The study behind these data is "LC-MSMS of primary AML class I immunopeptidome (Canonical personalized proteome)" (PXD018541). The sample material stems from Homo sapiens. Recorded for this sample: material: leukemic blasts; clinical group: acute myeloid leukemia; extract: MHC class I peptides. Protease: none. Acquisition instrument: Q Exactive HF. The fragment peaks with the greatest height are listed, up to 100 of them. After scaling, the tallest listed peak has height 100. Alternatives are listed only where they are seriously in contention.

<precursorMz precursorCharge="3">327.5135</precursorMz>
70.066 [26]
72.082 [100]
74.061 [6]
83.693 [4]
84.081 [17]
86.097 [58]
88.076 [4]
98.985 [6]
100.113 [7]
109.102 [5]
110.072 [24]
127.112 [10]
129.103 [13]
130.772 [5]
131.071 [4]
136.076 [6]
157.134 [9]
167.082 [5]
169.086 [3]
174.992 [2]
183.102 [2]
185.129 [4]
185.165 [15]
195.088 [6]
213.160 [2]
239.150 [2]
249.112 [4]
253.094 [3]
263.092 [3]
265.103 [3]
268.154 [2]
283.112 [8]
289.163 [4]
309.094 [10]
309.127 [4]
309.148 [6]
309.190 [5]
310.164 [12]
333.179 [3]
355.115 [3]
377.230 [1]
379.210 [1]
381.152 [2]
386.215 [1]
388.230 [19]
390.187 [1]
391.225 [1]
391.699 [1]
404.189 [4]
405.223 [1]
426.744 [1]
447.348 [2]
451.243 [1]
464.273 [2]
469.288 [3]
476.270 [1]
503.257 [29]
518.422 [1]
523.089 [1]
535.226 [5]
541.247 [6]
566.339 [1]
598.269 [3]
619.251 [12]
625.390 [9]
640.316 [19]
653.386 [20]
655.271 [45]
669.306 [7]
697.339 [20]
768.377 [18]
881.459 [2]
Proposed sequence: VLAGHDNRV
Assignment confidence: secure, 99%
Chemical formula: C41H69N15O13 | Precursor error: -1.3 ppm | Measured neutral mass: 979.519 Da
Marked peaks:
72.08,immonium V
86.10,immonium L/I
110.07,immonium H
157.13,int LA-CO
185.13,int LA
185.17,a2
195.09,int GH
213.16,b2
253.09,int HD
379.21,int LAGH
381.15,int AGHD
388.23,y3
503.26,y4
640.32,y5
697.34,y6
768.38,y7
881.46,y8